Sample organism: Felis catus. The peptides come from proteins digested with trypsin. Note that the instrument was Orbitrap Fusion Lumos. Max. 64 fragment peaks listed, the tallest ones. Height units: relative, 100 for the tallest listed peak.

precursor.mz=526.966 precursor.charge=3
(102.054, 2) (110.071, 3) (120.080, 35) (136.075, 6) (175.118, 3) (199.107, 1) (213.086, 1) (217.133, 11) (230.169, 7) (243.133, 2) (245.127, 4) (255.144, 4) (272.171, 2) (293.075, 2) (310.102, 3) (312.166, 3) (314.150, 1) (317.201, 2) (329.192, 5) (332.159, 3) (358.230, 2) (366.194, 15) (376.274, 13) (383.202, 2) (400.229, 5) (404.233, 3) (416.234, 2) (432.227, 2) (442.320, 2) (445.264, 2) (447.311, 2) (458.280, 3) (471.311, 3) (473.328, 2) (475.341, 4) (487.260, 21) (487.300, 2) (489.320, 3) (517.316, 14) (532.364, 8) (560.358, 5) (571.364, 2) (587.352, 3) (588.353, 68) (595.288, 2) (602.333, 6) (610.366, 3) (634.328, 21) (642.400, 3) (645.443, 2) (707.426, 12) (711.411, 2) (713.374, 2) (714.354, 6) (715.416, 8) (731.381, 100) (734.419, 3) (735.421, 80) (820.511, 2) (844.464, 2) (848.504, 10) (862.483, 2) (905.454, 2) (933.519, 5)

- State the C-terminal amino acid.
  Arginine [R].

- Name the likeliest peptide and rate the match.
  * [+229.1629]-SSLAFIPFSAGPR (confidence 0.99)

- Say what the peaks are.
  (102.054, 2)[unassigned] (110.071, 3)[unassigned] (120.080, 35)[imm(F)] (136.075, 6)[unassigned] (175.118, 3)[y1] (199.107, 1)[unassigned] (213.086, 1)[unassigned] (217.133, 11)[int(PF-CO)] (230.169, 7)[tag ion] (243.133, 2)[unassigned] (245.127, 4)[int(PF)] (255.144, 4)[y2-NH3] (272.171, 2)[y2] (293.075, 2)[unassigned] (310.102, 3)[unassigned] (312.166, 3)[y3-NH3] (314.150, 1)[int(PFS-H2O)] (317.201, 2)[b1] (329.192, 5)[y3] (332.159, 3)[int(PFS)] (358.230, 2)[unassigned] (366.194, 15)[y7++] (376.274, 13)[unassigned] (383.202, 2)[y4-NH3] (400.229, 5)[y4] (404.233, 3)[b2] (416.234, 2)[unassigned] (432.227, 2)[unassigned] (442.320, 2)[unassigned] (445.264, 2)[unassigned] (447.311, 2)[unassigned] (458.280, 3)[unassigned] (471.311, 3)[unassigned] (473.328, 2)[unassigned] (475.341, 4)[unassigned] (487.260, 21)[y5] (487.300, 2)[unassigned] (489.320, 3)[a3] (517.316, 14)[b3] (532.364, 8)[unassigned] (560.358, 5)[a4] (571.364, 2)[unassigned] (587.352, 3)[unassigned] (588.353, 68)[b4] (595.288, 2)[unassigned] (602.333, 6)[unassigned] (610.366, 3)[unassigned] (634.328, 21)[y6] (642.400, 3)[unassigned] (645.443, 2)[unassigned] (707.426, 12)[a5] (711.411, 2)[unassigned] (713.374, 2)[y7-H2O] (714.354, 6)[y7-NH3] (715.416, 8)[unassigned] (731.381, 100)[y7] (734.419, 3)[unassigned] (735.421, 80)[b5] (820.511, 2)[a6] (844.464, 2)[y8] (848.504, 10)[b6] (862.483, 2)[unassigned] (905.454, 2)[unassigned] (933.519, 5)[unassigned]